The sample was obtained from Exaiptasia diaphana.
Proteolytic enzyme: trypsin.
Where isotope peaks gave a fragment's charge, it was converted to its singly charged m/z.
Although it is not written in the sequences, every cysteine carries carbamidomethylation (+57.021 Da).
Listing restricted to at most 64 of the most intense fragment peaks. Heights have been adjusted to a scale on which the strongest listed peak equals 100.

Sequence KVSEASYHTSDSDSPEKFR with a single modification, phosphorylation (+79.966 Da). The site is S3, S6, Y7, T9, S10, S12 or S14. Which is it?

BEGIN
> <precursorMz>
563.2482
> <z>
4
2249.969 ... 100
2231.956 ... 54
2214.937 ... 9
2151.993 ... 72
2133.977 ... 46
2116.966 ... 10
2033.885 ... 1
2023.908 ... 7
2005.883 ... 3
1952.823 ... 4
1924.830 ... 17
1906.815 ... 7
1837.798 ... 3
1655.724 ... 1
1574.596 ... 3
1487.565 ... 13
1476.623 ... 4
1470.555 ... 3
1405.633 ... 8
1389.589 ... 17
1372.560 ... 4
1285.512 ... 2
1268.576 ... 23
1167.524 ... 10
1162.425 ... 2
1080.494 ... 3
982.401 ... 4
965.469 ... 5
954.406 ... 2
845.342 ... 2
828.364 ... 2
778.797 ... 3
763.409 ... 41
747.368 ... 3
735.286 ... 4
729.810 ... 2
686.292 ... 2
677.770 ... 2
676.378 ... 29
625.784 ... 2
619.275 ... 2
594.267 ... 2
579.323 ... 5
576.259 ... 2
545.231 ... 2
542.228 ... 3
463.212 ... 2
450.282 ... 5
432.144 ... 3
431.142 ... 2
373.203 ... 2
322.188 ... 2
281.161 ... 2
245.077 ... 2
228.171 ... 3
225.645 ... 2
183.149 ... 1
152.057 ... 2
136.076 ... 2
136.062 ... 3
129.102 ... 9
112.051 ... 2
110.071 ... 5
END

S3 bears the modification, and the peptide is KVS[Phospho]EASYHTSDSDSPEKFR. It is S3, and not S6, that fits y15+++ at 576.259, y16+++ at 619.275 and y14++ at 828.364. With the modification on S3 there is a fit to y15+++ at 576.259, y16+++ at 619.275 and y14++ at 828.364; with it on Y7 there is not. S3 accounts for b8 at 982.401, y11 at 1268.576 and y12 at 1405.633, which T9 cannot do.

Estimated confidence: 95%
Fragment annotation:
110.071,Imm-H
136.076,Imm-Y
225.645,y3++
228.171,b2
281.161,y4-H2O++
322.188,y2
373.203,y6-H2O++
450.282,y3
542.228,b9++
576.259,y15+++
579.323,y4
594.267,b11-H3PO4++
619.275,y16+++
625.784,y11-H2O++
676.378,y5
677.770,b12-H2O++
735.286,b13-H2O++
747.368,b7-H3PO4
763.409,y6
778.797,b14-H2O++
828.364,y14++
845.342,b7
954.406,a8
965.469,y8
982.401,b8
1080.494,y9
1167.524,y10
1268.576,y11
1285.512,b11
1389.589,b13-H3PO4
1405.633,y12
1476.623,b14-H3PO4
1487.565,b13
1574.596,b14
1655.724,y14
1837.798,y16-H2O
1924.830,y17-H3PO4
2023.908,y18-H3PO4
2249.969,prec